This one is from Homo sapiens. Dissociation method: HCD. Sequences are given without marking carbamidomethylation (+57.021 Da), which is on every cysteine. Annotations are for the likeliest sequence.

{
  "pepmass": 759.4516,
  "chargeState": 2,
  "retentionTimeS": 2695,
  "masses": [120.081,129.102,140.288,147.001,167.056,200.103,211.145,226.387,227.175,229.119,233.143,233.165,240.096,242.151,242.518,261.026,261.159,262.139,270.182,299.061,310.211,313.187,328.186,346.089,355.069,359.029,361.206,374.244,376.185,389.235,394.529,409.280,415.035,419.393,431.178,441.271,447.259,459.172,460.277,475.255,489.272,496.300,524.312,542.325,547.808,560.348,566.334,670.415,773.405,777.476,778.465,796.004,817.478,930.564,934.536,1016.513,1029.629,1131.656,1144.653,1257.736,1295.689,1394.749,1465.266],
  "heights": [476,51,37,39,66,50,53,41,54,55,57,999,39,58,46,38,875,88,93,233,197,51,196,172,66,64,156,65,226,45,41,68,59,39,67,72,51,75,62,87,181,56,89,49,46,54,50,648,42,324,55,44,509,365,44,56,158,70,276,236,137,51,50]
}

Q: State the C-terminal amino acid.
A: K, that is, lysine.

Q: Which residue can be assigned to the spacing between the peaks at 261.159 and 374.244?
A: Taking the difference yields 113.085, in agreement with leucine or isoleucine (L/I), residue mass 113.084.

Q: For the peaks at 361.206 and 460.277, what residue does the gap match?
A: The residue matching the gap of 99.071 is valine (V), residue mass 99.068.

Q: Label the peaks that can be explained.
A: 262.14 y2, 361.21 y3, 460.28 y4, 670.42 y6, 817.48 y7, 930.56 y8, 1029.63 y9, 1144.65 y10, 1257.74 y11, 261.16 b2, 374.24 b3, 489.27 b4, 129.10 y1-H2O, 233.17 a2, 211.15 internal PL, 229.12 internal LD, 310.21 internal PLV, 328.19 internal LDV, 376.19 internal FLD, 409.28 internal PLVV, 441.27 internal LDVL, 475.26 internal FLDV, 120.08 immonium F

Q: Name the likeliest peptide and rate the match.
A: LFLDVLFPLVVDK, 99%

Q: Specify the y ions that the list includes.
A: y2, y3, y4, y6, y7, y8, y9, y10 and y11.

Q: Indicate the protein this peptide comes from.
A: UDP-glucose:glycoprotein glucosyltransferase 1 (UGGT1, Q9NYU2), residues 1341 to 1353.